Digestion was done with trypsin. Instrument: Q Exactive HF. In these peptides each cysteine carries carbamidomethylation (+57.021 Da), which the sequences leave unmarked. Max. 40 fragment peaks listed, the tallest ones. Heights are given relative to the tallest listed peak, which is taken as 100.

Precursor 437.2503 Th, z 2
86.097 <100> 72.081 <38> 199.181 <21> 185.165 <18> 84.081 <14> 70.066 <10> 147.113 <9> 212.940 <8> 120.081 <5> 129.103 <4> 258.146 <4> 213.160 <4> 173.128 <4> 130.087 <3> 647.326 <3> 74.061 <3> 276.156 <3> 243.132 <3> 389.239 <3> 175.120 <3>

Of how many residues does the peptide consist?
Peptide length = 7 residues.

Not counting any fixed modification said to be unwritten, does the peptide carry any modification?
No reportable modification.

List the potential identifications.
{"LIEELEK": "99%"}

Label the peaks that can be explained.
{"86.10": "Imm-L/I", "199.18": "a(2)", "84.08": "Imm-K-NH3", "147.11": "y(1)", "129.10": "y(1)-H2O", "258.15": "y(2)-H2O", "130.09": "y(1)-NH3", "647.33": "y(5)", "276.16": "y(2)", "243.13": "int. IE", "389.24": "y(3)"}

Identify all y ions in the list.
y1, y2, y3 and y5.

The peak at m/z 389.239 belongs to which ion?
m/z 389.239 is due to y(3), that is, the last 3 residues (LEK), charge 1+.

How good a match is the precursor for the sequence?
Error +0.6 ppm vs. calculated m/z 437.2500.